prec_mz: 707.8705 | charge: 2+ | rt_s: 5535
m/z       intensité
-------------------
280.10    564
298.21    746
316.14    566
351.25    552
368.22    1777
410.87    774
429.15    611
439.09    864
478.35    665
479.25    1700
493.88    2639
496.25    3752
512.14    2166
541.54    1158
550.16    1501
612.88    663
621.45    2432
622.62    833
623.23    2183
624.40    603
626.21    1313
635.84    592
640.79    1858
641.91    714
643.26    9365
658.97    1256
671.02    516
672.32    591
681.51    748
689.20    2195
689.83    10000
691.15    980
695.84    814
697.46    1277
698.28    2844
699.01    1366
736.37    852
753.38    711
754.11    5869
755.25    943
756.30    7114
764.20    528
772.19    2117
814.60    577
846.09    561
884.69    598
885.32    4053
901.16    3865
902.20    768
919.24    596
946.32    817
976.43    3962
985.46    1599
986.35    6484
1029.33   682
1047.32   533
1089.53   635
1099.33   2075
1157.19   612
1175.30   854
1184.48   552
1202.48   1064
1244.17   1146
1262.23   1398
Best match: EWLTELFQQSK(+6) (confidence 99%)
Formula: C59[13C]6H97N15O20
Calculated mass: 1413.7236 Da
Precursor error: +2.0 ppm
From protein: Eukaryotic translation initiation factor 4 gamma 2 (Eif4g2, Q62448)
Taxon: Mus musculus
Order taken from the database: E1-W2
Interpreted peaks: 643.26 (y5) | 756.30 (y6) | 986.35 (y8) | 754.11 (b6-H2O) | 885.32 (y7) | 496.25 (y4) | 493.88 (y8++) | 512.14 (b4-H2O) | 772.19 (b6) | 1099.33 (y9) | 368.22 (y3) | 479.25 (y4-NH3) | 550.16 (y9++) | 1262.23 (b10) | 699.01 (prec-H2O++) | 626.21 (y5-NH3) | 658.97 (b5) | 755.25 (b6-H2O 13C) | 1175.30 (b9) | 410.87 (b3-H2O) | 1029.33 (b8-H2O) | 429.15 (b3) | 919.24 (b7) | 316.14 (b2) | 1047.32 (b8)

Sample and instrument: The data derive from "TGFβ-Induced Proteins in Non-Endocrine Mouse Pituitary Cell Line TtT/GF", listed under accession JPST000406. The material is from Mus musculus. Recorded for this sample: strain: TtT/GF; material: cultured cells; silac mix: vehicle (light) and SB431542 TGFβ receptor I inhibitor (heavy); fraction: fraction 3. Peptides were generated by digestion with trypsin. Measured on LTQ Orbitrap. Fragment tolerance: 0.5 m/z.